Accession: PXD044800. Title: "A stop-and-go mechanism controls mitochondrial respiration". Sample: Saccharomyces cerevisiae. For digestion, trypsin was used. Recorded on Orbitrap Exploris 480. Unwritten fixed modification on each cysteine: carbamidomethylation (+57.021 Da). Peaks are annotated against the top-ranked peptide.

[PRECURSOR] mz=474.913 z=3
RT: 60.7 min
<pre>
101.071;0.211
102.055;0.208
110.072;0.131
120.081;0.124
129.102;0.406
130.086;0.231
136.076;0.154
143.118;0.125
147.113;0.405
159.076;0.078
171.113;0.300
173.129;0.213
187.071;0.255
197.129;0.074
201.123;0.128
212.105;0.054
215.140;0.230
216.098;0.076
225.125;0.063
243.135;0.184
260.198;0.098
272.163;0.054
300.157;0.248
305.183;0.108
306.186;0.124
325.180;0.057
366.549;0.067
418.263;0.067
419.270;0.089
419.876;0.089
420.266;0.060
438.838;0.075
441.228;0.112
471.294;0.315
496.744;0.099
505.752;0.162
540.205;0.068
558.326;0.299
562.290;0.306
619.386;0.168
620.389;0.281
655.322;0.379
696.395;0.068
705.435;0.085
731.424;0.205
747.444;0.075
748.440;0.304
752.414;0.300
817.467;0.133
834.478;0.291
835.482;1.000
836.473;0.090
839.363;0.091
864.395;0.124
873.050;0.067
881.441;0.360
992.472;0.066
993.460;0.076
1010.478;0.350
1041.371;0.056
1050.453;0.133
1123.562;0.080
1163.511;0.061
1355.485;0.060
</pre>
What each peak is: 102.06 imm E | 110.07 imm H | 129.10 y1-H2O+ | 130.09 y1-NH3+ | 143.12 a2+ | 147.11 y1+ | 159.08 internal GE-CO | 171.11 b2+ | 187.07 internal GE | 212.11 internal PN | 215.14 internal EI-CO | 225.13 internal EI-H2O | 243.14 internal EI | 260.20 y2+ | 272.16 a3+ | 300.16 b3+ | 441.23 y8++ | 471.29 y4+ | 496.74 y9-H2O++ | 505.75 y9++ | 558.33 y5+ | 562.29 y10++ | 655.32 y12++ | 752.41 y7+ | 881.44 y8+ | 992.47 y9-H2O+ | 993.46 y9-NH3+ | 1010.48 y9+ | 1123.56 y10+ | 1163.51 b11+
Best hit: LGEIEEGHSPNIK
Chance of being right: 0.99
PTMs: none
Formula: C61H99N17O22
Matched intensity: 55%
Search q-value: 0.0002
Stretches of unproven order: G7-H8, P10-N11